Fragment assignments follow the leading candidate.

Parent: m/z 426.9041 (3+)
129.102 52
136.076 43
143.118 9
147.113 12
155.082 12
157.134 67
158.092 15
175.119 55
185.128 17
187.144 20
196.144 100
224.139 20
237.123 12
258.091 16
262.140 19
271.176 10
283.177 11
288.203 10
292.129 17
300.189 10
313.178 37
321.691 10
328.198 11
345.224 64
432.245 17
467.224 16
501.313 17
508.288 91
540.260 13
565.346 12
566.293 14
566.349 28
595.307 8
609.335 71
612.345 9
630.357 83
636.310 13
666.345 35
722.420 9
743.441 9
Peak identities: y1 +R at 175.12 | y2 +L at 288.20 | y3 +G at 345.22 | y4 +Y at 508.29 | y5 +T at 609.34 | y6 +I at 722.42 | y1-NH3 at 158.09 | y2-NH3 at 271.18 | y3-NH3 at 328.20 | b2-NH3 at 283.18 | b4-NH3 at 540.26 | imm. Y at 136.08
Call: [+43.0058]-KKPC[+57.0215]ITYGLR 0.99
Monoisotopic mass: 1277.6914 Da
Precursor mass error: -0.7 ppm
Share of listed intensity explained: 37%
Bond coverage: 6 of 9
Source protein: Cytosolic non-specific dipeptidase (CNDP2, Q96KP4)
Order not shown by the fragments: K1-C4

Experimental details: The biological material was derived from Homo sapiens. The sample: clinical group: histologically normal; time: adult; material: monocytes; extract: basic reversed-phase peptide fractionation; method: basic reversed-phase fractionation, LTQ Orbitrap Elite; fraction: 02. Digestion protease: trypsin. Method used for fragmentation: HCD.